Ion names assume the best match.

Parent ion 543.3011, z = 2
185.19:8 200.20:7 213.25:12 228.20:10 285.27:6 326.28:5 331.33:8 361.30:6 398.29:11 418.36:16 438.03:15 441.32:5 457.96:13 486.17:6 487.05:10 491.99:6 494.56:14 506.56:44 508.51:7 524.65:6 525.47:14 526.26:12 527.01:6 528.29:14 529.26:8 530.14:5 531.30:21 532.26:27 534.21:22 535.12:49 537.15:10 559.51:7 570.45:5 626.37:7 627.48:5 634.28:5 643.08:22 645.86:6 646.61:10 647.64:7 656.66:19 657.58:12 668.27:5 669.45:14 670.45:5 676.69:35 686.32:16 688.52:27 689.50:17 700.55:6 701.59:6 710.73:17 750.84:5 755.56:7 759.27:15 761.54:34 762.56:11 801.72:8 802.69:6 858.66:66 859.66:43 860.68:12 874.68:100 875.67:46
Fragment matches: 331.33 = y3 +GVR, 559.51 = y5 +DI, 688.52 = y6 +E, 858.66 = y8 +GL, 228.20 = b2 +NL, 285.27 = b3 +G, 398.29 = b4 +L, 755.56 = b7 +EDI, 200.20 = a2, 534.21 = precursor-H2O^2, 535.12 = precursor-NH3^2, 859.66 = y8 M+1
Best match: NLGLEDIGVR, probability 98%
Mods: none | Precursor mass error: -0.0 ppm | Explained intensity: 26% | Precursor neutral mass: 1084.588 Da | Residues the ladder does not order: N1-L2, D6-I7, G8-R10

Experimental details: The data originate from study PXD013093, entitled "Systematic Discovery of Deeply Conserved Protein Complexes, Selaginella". The sample was prepared from Selaginella moellendorffii. Recorded for this sample: run type: fraction series; material: green tissue; extract: native protein extract, size exclusion chromatography; fraction: SEC fraction 26. The proteins were cleaved with trypsin. Which instrument? Orbitrap Fusion Lumos. Fragments were measured at unit resolution, so match them within 0.5 m/z.